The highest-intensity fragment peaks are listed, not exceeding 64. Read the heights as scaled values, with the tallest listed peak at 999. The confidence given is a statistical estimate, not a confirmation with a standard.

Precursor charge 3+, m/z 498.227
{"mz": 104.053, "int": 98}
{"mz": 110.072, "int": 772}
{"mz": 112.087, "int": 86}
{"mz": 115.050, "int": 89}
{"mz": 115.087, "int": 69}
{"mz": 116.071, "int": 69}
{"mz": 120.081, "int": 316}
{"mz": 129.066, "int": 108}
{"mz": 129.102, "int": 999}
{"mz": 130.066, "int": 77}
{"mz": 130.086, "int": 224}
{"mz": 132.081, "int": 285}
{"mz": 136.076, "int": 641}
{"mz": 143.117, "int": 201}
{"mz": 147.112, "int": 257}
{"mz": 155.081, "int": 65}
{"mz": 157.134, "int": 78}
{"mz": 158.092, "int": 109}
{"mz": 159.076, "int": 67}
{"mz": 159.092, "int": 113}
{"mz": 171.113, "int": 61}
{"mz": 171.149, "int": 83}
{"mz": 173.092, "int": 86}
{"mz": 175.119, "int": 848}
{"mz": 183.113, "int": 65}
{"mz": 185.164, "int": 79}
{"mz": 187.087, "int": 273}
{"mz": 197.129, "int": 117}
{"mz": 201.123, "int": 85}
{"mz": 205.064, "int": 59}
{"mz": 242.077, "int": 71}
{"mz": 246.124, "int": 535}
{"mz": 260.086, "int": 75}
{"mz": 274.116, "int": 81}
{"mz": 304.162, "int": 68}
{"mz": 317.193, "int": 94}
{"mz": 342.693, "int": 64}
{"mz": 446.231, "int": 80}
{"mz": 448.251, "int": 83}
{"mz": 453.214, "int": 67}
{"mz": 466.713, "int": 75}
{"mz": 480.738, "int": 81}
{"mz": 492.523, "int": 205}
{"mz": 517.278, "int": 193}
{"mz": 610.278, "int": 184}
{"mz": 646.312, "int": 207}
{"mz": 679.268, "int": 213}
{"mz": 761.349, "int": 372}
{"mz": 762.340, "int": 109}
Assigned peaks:
175.119	y1
317.193	y3
446.231	y4
517.278	y5
646.312	y6
761.349	y7
480.738	y9^2
610.278	y12^2
274.116	b2
158.092	y1-NH3
246.124	a2
242.077	internal GSD-H2O
260.086	internal GSD
112.087	imm. R-NH3
159.092	imm. W
Possible identities:
#1 SWGSDAKDEAEAAR - 0.99
Molecular formula: C61H93N19O25 | Bonds covered: 8 of 13 | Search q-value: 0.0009

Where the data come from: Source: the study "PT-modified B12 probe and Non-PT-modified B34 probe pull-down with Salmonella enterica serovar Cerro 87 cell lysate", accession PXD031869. Organism(s): Salmonella enterica subsp. enterica serovar Cerro. Experimental condition: strain: Cerro 87; material: cell lysate pull-down; medium: LB; treatment: PT-modified DNA probe B12 pull-down. Cleaved with trypsin. Spectra were acquired on Q Exactive.